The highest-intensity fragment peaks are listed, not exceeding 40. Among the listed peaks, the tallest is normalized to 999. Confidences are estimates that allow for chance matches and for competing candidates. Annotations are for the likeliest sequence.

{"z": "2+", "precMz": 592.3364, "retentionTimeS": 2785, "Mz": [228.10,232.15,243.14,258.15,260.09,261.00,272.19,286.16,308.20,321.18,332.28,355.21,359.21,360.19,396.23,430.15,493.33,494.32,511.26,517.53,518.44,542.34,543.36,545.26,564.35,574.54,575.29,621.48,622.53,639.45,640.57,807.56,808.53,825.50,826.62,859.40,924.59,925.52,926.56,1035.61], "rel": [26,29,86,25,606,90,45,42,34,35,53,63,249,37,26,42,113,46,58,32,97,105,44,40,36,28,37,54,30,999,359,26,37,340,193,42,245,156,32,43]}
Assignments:
- a2+, 232.15
- b2-NH3+, 243.14
- y2-NH3+, 258.15
- b2+, 260.09
- y3+, 332.28
- b3+, 359.21
- b3+ 13C, 360.19
- y5+, 542.34
- y5+ 13C, 543.36
- b4+, 545.26
- y6-H2O+, 621.48
- y6+, 639.45
- y6+ 13C, 640.57
- y7-H2O+, 807.56
- y7-NH3+, 808.53
- y7+, 825.50
- y7+ 13C, 826.62
- y8+, 924.59
- y8+ 13C, 925.52
- y9-NH3+, 1035.61
Candidate: MQVWPPIGKK (99%)
PTMs: none | Monoisotopic mass: 1182.6583 Da | Precursor error: -0.1 ppm | Matched intensity: 80% | Cleavages seen: 5 of 9 | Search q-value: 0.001 | Specificity: one end was not made by the enzyme | Stretches of unproven order: M1-Q2, P6-I7, G8-K10

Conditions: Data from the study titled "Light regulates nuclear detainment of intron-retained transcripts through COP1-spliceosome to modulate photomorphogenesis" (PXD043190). This one is from Arabidopsis thaliana. The sample: genotype: DCS5 overexpression (YFP tag); treatment: immunoprecipitation bait DCS5 (YFP tag). The protein sample was treated with trypsin for digestion. Data were collected with HCD fragmentation on Orbitrap Fusion. Low-resolution MS/MS; allow 0.5 m/z on fragment masses.